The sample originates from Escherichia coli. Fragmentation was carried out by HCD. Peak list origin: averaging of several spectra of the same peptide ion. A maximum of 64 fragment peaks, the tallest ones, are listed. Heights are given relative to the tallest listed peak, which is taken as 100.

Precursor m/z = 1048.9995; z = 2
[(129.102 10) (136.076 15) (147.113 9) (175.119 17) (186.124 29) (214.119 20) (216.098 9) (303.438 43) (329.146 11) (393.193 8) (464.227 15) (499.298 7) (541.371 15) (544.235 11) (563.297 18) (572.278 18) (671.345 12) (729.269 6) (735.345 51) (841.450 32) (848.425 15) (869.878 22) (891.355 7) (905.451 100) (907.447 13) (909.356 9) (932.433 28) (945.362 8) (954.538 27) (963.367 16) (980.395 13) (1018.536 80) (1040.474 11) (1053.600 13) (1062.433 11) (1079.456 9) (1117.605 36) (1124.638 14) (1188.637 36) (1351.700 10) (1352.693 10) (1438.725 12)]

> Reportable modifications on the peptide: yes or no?
Yes, specifically oxidation on M18.

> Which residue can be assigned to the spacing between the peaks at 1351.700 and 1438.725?
Observed 87.025, residue mass 87.032, matched to serine (S).

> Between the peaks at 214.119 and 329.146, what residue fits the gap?
They sit 115.027 apart, and that matches aspartate (D) (residue mass 115.027).

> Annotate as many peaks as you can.
175.119 y1 +R, 393.193 y3 +M[Oxidation]A, 464.227 y4 +A, 563.297 y5 +V, 735.345 y7 +GD, 848.425 y8 +L, 905.451 y9 +G, 1018.536 y10 +L, 1117.605 y11 +V, 1188.637 y12 +A, 1351.700 y13 +Y, 1438.725 y14 +S, 214.119 b2 +NV, 329.146 b3 +D, 544.235 b5 +NT, 909.356 b8 +DSY, 980.395 b9 +A, 1079.456 b10 +V, 499.298 y5-CH4SO, 671.345 y7-CH4SO, 841.450 y9-CH4SO, 954.538 y10-CH4SO, 1053.600 y11-CH4SO, 1124.638 y12-CH4SO, 729.269 b7-NH3, 891.355 b8-H2O, 963.367 b9-NH3, 1062.433 b10-NH3, 186.124 a2, 1040.474 p-NH3^2+, 216.098 int. NT, 136.076 immonium Y, 1352.693 y13 iso1

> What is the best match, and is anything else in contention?
1. NVDNTDSYAVLGLGDVAM[Oxidation]AR, confident, 99%